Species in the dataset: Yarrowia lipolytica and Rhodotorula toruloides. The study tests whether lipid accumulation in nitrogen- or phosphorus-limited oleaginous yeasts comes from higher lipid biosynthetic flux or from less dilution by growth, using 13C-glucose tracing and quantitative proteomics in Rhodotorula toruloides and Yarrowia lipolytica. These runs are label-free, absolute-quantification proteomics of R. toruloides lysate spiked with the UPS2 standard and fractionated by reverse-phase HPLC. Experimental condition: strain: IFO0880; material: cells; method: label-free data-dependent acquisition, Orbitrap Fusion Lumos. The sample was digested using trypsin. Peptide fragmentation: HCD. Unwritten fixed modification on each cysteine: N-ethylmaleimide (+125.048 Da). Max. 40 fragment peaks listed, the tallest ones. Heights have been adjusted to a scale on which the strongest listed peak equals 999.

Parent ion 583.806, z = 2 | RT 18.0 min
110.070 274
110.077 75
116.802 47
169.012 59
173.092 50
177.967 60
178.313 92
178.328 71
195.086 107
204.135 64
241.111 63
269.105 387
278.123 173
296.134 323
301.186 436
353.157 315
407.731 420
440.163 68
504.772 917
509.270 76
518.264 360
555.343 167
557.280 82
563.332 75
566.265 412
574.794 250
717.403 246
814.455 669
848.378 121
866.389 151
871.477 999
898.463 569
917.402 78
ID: SAHGPPGPPPPR (90%)
Mods: none; Formula: C52H79N17O14; Calculated monoisotopic mass: 1165.5992 Da; From protein: FGENESH: predicted gene_6.66 protein (FGENESH: predicted gene_6.66, A0A0K3CEE3); Neutral mass: 1165.597 Da
Fragment ions:
563.33 y5
717.40 y7 +PG
814.46 y8 +P
407.73 y8^2+
871.48 y9 +G
504.77 y10^2+ +H
296.13 b3 +SAH
353.16 b4 +G
278.12 b3-H2O
195.09 int(HG)
110.07 imm(H)